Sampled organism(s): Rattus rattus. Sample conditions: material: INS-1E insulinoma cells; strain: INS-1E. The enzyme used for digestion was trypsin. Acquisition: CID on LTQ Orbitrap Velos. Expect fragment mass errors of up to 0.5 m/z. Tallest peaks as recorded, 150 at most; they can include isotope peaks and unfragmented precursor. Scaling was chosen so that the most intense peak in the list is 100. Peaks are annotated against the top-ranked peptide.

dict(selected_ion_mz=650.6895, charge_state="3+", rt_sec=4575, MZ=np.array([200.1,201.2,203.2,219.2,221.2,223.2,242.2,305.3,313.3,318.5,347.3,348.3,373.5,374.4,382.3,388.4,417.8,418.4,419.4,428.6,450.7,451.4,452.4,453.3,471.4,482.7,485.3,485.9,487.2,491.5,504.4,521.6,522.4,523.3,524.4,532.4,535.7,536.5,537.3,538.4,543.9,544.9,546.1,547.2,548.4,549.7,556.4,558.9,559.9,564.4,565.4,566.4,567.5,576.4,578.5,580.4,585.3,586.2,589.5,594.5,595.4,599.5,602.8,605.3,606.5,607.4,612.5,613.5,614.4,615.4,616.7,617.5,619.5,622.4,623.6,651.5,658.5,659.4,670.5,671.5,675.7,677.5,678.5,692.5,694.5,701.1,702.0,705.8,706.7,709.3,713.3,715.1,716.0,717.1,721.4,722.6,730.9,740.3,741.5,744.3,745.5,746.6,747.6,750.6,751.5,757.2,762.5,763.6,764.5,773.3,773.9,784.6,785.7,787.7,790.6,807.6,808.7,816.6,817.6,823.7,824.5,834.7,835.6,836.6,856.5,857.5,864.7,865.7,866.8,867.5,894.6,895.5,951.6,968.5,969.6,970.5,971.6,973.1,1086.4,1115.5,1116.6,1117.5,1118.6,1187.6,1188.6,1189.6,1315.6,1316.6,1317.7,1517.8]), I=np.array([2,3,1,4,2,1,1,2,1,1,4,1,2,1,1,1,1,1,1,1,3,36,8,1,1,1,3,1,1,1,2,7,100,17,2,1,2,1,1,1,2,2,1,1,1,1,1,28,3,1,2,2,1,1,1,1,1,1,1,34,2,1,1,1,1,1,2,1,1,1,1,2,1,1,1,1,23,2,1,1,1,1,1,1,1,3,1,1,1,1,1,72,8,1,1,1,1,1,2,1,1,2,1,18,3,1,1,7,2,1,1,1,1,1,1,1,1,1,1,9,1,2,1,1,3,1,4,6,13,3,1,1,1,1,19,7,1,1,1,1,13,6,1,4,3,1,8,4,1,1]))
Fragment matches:
451.4  y1
485.3  b5^2
522.4  y2
523.3  y2+i
558.9  b6^2
594.5  b7^2
658.5  b8^2
715.1  b9^2
750.6  b10^2
763.6  y4
764.5  y4+i
834.7  y5
835.6  y5+i
856.5  b4
857.5  b4+i
969.6  b5
970.5  b5+i
1116.6  b6
1117.5  b6+i
1187.6  b7
1188.6  b7+i
1315.6  b8
1316.6  b8+i
What it could be: {"[+304.2054]-FC[+57.0215]EDLFAQIAK[+304.2054]": "99%"}
Modified residues: an iTRAQ 8-plex tag on the N-terminus, carbamidomethylation on C2 and an iTRAQ 8-plex tag on K11
Molecular formula: C75[13C]14H140N20[15N]2O24S
Calculated monoisotopic mass: 1949.0542 Da
Cleavages seen: 7 of 10
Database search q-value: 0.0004